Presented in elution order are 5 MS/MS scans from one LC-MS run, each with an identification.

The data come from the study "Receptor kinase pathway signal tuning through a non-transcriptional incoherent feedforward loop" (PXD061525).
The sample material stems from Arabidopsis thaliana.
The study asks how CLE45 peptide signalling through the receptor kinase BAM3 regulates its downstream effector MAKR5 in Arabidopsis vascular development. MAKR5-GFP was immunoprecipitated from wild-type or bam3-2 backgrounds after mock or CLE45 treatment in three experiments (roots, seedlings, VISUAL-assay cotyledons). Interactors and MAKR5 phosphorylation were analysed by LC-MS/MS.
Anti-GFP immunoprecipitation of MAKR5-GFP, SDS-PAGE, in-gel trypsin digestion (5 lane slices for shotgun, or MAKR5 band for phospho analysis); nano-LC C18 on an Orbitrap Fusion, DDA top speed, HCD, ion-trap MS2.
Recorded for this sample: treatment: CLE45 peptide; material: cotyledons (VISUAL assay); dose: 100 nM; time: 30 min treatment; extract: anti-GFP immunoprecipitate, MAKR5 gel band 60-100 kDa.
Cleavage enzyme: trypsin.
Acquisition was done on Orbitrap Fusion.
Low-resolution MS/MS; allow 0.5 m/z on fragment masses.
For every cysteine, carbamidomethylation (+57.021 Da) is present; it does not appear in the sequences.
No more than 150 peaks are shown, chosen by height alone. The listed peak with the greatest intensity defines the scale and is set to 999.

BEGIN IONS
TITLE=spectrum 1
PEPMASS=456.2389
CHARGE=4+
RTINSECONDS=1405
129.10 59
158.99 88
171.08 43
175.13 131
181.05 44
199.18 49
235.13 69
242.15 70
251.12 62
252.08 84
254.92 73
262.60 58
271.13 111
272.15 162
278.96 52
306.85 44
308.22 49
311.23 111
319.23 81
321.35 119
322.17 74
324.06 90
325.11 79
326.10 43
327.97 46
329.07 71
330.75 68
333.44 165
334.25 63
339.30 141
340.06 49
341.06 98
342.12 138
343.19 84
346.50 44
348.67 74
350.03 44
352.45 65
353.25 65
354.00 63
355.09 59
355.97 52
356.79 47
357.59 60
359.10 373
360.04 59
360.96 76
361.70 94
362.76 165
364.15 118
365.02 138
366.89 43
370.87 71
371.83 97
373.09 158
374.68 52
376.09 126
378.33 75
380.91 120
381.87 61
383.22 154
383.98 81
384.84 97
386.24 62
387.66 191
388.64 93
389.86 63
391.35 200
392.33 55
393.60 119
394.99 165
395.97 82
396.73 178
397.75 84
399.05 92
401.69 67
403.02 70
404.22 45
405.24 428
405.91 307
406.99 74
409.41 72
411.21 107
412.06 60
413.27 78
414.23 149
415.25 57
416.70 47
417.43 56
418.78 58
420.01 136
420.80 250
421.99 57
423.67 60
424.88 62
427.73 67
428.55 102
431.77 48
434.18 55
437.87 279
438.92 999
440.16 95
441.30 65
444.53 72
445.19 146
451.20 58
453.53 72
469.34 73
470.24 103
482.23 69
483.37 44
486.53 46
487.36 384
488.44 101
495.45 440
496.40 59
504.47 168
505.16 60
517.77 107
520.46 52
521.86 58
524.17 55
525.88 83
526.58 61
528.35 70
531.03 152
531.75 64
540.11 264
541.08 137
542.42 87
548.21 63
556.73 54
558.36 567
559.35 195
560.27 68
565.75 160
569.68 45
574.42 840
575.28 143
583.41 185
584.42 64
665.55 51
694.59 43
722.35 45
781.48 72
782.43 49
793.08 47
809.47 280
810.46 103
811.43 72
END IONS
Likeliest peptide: RISGNHGSPTASVAQSPR
Certainty: 0.99
Intensity explained: 32%
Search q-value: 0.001
Explained peaks:
175.13,y1
272.15,y2
359.10,y3
487.36,y4
558.36,y5
414.23,b4
528.35,b5
333.44,b6++
722.35,b7
361.70,b7++
809.47,b8
405.24,b8++
504.47,b10++
540.11,b11++
583.41,b12++
339.30,b3-H2O
495.45,b10-H2O++
574.42,b12-H2O++
470.24,y4-NH3 or y14+++
360.04,y3 iso1
415.25,b4 iso1
488.44,y4 iso1
559.35,y5 iso1
810.46,b8 iso1

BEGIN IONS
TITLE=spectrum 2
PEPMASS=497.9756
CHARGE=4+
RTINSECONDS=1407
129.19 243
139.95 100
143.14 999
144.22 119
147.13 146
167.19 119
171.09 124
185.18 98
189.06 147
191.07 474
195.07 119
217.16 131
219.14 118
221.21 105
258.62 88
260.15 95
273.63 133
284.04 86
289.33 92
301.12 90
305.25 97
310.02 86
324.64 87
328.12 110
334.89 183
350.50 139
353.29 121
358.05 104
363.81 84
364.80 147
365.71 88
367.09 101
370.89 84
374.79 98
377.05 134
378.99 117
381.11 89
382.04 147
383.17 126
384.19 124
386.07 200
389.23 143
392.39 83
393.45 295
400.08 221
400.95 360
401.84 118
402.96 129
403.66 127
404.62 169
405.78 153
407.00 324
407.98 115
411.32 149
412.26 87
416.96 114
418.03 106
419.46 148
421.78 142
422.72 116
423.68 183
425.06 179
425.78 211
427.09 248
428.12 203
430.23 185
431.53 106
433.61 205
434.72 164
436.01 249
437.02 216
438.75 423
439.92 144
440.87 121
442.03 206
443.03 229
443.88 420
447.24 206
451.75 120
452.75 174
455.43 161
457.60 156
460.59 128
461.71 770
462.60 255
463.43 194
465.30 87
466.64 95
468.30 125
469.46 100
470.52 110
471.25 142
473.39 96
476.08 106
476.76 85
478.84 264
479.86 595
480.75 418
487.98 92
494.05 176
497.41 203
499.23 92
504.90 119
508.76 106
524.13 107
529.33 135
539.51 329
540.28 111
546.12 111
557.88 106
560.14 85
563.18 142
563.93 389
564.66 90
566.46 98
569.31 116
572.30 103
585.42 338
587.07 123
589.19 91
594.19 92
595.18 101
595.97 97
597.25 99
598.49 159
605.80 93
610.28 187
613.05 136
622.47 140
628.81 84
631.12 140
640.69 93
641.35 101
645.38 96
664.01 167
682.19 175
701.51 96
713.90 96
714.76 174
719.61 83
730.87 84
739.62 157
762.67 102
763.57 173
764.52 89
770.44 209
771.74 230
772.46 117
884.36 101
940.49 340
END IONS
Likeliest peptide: SMQTDTTM[+15.9949]HGLSHQEAAK
Certainty: 0.95
Intensity explained: 8%
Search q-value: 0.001
Explained peaks:
147.13,y1
289.33,y3
770.44,y7
940.49,y9
539.51,y10++
219.14,b2
563.18,b5
191.07,a2

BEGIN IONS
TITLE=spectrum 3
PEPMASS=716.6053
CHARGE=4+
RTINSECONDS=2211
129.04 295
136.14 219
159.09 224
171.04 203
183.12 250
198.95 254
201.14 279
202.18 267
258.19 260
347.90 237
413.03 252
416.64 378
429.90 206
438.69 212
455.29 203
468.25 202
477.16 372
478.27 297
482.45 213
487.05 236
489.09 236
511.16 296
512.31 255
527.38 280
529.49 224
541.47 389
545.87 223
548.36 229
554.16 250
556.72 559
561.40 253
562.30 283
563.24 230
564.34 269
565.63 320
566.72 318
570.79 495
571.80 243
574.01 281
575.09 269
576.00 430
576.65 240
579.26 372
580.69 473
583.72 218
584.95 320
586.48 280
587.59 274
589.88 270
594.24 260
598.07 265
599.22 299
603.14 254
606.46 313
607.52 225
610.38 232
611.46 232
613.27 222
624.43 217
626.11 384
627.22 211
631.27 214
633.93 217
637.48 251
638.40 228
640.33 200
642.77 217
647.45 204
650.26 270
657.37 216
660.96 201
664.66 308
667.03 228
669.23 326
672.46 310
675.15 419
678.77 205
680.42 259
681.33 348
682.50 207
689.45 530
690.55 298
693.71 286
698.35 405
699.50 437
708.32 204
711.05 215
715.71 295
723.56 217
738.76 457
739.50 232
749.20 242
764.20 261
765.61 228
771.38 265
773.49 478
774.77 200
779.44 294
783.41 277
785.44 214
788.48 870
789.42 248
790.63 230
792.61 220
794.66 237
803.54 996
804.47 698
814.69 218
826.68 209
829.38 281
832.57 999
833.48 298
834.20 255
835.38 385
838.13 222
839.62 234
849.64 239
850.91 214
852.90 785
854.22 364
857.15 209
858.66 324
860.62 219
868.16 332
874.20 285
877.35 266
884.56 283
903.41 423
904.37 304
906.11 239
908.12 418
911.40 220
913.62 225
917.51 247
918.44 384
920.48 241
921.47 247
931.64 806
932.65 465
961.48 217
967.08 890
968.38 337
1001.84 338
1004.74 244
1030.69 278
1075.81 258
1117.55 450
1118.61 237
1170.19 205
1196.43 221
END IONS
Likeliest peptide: RYEIVNGVVEVEGAAEEVKSEQGEDK
Certainty: 0.99
Intensity explained: 19%
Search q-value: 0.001
Explained peaks:
792.61,y7
920.48,y8
675.15,y12++
738.76,y14++
803.54,y15++
852.90,y16++
917.51,y17++
967.08,y18++
562.30,b4
832.57,b7
931.64,b8
1030.69,b9
580.69,b10++
858.66,b16++
913.62,b8-H2O
136.14,Imm-Y
833.48,b7 iso1
932.65,b8 iso1

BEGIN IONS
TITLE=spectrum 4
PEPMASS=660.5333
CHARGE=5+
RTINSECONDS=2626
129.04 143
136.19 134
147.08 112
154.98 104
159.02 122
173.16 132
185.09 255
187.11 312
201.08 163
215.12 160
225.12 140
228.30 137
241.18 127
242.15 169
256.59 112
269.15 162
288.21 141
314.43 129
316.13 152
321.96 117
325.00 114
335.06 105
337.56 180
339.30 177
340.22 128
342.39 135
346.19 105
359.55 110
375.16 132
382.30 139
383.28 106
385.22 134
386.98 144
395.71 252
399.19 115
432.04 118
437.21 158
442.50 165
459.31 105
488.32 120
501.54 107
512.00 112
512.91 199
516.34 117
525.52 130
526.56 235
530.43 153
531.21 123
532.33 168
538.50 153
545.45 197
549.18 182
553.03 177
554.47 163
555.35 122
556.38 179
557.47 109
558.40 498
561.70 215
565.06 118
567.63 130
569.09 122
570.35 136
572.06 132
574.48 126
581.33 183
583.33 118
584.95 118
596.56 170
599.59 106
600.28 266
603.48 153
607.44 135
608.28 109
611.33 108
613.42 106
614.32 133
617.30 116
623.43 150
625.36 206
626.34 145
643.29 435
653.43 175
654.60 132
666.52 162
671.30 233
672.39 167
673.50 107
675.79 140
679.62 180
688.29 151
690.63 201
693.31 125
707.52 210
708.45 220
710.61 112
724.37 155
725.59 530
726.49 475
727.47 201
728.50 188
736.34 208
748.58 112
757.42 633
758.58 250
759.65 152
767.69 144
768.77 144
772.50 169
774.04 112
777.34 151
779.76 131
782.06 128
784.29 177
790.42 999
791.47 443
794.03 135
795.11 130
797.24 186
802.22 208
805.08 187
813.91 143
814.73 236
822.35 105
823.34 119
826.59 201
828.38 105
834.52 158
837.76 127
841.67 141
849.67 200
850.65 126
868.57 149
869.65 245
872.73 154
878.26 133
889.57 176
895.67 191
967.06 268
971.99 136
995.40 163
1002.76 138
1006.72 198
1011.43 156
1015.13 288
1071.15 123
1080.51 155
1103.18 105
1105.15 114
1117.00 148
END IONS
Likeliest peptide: LAGGAGMILANTAESGEELTADSHLVPATM[+15.9949]VGAK
Certainty: 0.90
Intensity explained: 15%
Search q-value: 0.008
Explained peaks:
147.08,y1
693.31,y7
790.42,y8
889.57,y9
757.42,y15++
1015.13,y20++
185.09,b2
242.15,b3
558.40,b7
784.29,b9
791.47,y8 iso1

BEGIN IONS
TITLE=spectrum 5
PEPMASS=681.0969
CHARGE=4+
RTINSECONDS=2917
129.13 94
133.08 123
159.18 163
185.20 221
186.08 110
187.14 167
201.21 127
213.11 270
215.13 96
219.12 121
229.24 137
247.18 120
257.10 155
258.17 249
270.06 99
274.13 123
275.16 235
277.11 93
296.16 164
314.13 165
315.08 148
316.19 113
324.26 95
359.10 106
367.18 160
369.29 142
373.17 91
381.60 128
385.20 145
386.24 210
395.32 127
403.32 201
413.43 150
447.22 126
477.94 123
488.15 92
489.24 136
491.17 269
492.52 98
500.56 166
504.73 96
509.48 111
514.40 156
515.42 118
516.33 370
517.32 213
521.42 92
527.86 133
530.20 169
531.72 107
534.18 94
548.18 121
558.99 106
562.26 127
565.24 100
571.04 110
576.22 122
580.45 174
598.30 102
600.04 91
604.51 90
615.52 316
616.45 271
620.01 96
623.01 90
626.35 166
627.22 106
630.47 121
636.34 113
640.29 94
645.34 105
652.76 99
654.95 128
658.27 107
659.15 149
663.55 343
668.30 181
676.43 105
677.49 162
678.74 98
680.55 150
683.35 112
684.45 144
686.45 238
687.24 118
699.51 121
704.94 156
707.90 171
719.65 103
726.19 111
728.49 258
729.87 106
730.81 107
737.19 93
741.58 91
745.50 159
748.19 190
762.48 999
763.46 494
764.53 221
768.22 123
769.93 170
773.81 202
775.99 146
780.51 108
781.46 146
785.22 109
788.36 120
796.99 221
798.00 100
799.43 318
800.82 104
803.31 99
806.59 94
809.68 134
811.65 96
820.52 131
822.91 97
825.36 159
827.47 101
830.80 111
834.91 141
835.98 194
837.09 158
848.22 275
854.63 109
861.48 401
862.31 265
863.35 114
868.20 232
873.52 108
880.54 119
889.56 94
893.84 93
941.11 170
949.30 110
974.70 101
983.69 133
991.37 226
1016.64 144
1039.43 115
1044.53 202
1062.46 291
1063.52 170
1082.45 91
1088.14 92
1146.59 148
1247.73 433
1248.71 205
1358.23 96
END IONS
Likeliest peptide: ITFEGQADEAPDTVTGDIVFVLQQK
Certainty: 0.99
Intensity explained: 26%
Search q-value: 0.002
Explained peaks:
275.16,y2
516.33,y4
615.52,y5
762.48,y6
861.48,y7
1146.59,y10
1247.73,y11
215.13,b2
491.17,b4
548.18,b5
991.37,b9
1062.46,b10
788.36,b15++
129.13,y1-H2O
257.10,y2-H2O
258.17,y2-NH3
385.20,y3-H2O
386.24,y3-NH3
598.30,y5-NH3
658.27,b6-H2O
187.14,a2
763.46,y6 iso1
1063.52,b10 iso1
1248.71,y11 iso1